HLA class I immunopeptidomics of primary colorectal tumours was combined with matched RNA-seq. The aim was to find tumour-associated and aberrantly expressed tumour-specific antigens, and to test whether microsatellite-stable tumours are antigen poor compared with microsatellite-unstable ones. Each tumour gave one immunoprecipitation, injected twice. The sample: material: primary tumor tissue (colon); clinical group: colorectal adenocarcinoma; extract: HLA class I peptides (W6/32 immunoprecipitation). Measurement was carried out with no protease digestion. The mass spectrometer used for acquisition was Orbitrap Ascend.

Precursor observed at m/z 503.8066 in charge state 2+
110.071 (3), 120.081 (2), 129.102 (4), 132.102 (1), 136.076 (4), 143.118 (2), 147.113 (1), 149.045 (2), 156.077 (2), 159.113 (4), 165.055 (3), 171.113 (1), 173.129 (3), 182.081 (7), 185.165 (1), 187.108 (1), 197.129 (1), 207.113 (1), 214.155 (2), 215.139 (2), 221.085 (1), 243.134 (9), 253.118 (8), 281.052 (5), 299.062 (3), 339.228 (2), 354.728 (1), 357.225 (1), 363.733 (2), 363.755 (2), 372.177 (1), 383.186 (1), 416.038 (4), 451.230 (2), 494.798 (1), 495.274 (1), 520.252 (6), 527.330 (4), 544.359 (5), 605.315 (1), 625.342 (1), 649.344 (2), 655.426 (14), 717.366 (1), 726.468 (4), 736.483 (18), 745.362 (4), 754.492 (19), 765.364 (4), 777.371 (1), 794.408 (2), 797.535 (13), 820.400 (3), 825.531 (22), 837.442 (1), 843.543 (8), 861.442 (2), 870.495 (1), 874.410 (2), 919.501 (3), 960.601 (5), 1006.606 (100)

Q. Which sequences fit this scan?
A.
1) SLRVAKVAY, 99%

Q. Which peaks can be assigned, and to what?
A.
136.076 → imm Y
173.129 → a2
182.081 → y1
253.118 → y2
357.225 → b3
494.798 → p-H2O++
527.330 → b5
655.426 → b6
736.483 → b7-H2O
754.492 → b7
797.535 → a8
825.531 → b8
1006.606 → p

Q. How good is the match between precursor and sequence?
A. m/z calculated: 503.8058. Resulting error: +1.5 ppm.

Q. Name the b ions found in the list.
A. b3, b5, b6, b7 and b8.